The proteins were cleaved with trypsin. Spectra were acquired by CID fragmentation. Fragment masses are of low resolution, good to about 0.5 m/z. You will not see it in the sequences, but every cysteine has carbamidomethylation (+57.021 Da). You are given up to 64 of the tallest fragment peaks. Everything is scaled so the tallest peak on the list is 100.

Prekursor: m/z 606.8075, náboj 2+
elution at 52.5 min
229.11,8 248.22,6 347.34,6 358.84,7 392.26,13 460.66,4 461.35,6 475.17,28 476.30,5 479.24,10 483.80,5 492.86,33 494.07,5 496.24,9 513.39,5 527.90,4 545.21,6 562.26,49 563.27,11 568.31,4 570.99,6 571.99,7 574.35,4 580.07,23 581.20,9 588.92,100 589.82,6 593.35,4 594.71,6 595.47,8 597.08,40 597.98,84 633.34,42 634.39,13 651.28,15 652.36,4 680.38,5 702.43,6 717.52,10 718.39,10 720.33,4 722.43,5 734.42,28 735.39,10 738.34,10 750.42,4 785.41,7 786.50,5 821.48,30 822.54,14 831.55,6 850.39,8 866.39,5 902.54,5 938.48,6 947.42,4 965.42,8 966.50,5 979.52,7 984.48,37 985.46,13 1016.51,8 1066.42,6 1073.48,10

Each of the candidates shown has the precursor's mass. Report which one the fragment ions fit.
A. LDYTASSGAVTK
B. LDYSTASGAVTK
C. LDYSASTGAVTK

Answer B: LDYSTASGAVTK. How many b and y ions does each candidate match? 15 for A, 18 for B and 14 for C.

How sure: 0.99
Annotation: 229.11 b2+; 248.22 y2+; 347.34 y3+; 392.26 b3+; 475.17 y5+; 476.30 y5+ isotope; 479.24 b4+; 492.86 y10++; 545.21 y6-NH3+; 562.26 y6+; 563.27 y6+ isotope; 597.98 precursor-H2O++; 633.34 y7+; 634.39 y7+ isotope; 651.28 b6+; 652.36 b6+ isotope; 720.33 b7-H2O+; 734.42 y8+; 735.39 y8+ isotope; 738.34 b7+; 821.48 y9+; 822.54 y9+ isotope; 866.39 b9+; 947.42 b10-H2O+; 965.42 b10+; 984.48 y10+; 985.46 y10+ isotope; 1066.42 b11+